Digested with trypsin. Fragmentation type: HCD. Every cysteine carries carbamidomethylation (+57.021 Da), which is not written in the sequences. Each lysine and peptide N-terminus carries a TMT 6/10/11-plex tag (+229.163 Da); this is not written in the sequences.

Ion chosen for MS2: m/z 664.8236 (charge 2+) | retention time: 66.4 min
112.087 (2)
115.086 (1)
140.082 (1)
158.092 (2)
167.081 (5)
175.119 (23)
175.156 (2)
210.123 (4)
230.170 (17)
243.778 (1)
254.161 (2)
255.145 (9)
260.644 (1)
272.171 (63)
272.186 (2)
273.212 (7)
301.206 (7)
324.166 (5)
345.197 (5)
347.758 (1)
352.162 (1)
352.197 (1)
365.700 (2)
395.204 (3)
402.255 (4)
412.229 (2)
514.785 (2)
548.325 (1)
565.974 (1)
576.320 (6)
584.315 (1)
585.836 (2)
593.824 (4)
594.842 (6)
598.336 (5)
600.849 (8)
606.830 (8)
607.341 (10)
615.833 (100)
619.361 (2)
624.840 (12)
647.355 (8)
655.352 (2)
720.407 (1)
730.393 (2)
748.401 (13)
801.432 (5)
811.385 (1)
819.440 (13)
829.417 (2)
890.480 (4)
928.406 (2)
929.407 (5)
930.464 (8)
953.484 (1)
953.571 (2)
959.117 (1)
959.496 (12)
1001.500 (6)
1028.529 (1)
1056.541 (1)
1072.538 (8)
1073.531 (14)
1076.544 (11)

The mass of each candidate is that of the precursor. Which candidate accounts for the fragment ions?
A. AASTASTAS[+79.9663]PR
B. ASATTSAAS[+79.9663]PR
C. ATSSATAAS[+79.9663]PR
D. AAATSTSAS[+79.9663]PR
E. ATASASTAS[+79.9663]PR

The answer is C.

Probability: 99%
Explained peaks: y1 at 175.119, y2 at 272.171, b1 at 301.206, b2 at 402.255, b4 at 576.320, b5 at 647.355, b6 at 748.401, b7 at 819.440, b8 at 890.480, y1-NH3 at 158.092, y2-H2O at 254.161, y2-NH3 at 255.145, y4-H3PO4 at 412.229, y6-H3PO4 at 584.315, y7-H3PO4 at 655.352, y9-H3PO4 at 829.417, y10-H3PO4 at 930.464, b6-H2O at 730.393, b7-H2O at 801.432, b9-H3PO4 at 959.496, b10-H3PO4 at 1056.541, a1 at 273.212, a4 at 548.325, a5 at 619.361, a6 at 720.407, precursor-H3PO4²⁺ at 615.833, R-NH3 immonium at 112.087, tag ion at 230.170